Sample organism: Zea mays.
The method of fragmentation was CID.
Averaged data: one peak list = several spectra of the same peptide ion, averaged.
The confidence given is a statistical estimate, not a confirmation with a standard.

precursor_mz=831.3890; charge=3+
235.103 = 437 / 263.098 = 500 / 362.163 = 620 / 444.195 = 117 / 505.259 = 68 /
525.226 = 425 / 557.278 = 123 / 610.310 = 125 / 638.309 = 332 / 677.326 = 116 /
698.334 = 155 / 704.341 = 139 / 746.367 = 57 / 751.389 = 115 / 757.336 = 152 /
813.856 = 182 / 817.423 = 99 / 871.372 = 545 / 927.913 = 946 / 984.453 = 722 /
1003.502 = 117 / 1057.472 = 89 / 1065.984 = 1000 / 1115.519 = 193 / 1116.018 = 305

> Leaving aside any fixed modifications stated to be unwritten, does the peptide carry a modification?
Yes. Modification entry: carbamidomethylation on C9 and carbamidomethylation on C18.

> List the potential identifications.
DFVYLLDNC[+57.0215]PHDWLFLHC[+57.0215]K (very high, 99%)

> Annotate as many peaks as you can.
444.195 y3
557.278 y4
704.341 y5
817.423 y6
1003.502 y7
813.856 y12^2+
871.372 y13^2+
927.913 y14^2+
984.453 y15^2+
1065.984 y16^2+
1115.519 y17^2+
263.098 b2
362.163 b3
525.226 b4
638.309 b5
751.389 b6
1057.472 y16-NH3^2+
235.103 a2
610.310 a5
505.259 internal-YLLD
1116.018 y17^2+ M+1

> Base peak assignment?
For m/z 1065.984, the assignment is y16^2+: the last 16 residues (YLLDNCPHDWLFLHCK), charge 2+.

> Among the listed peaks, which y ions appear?
y3, y4, y5, y6, y7, y12, y13, y14, y15, y16 and y17.

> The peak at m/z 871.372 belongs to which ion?
The signal at m/z 871.372 is annotated y13^2+: the last 13 residues (DNCPHDWLFLHCK), charge 2+.